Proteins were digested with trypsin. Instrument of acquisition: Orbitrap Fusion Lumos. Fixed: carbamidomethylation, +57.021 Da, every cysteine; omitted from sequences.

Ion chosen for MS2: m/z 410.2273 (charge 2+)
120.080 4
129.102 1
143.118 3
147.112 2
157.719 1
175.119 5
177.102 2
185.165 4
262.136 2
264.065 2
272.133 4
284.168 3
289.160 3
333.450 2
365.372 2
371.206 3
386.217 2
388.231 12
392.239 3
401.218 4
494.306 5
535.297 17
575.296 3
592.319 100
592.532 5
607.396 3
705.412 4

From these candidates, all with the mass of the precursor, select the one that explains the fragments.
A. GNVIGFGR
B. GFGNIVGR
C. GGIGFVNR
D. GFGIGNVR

Pick C, GGIGFVNR. Matching the b and y ions to the spectrum gives 1 for A, 1 for B, 6 for C and 2 for D.

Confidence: 0.99
Labelled peaks: 120.080 is imm F, 175.119 is y1, 272.133 is y2-NH3, 289.160 is y2, 371.206 is y3-NH3, 388.231 is y3, 401.218 is parent-H2O^2, 535.297 is y4, 575.296 is y5-NH3, 592.319 is y5, 705.412 is y6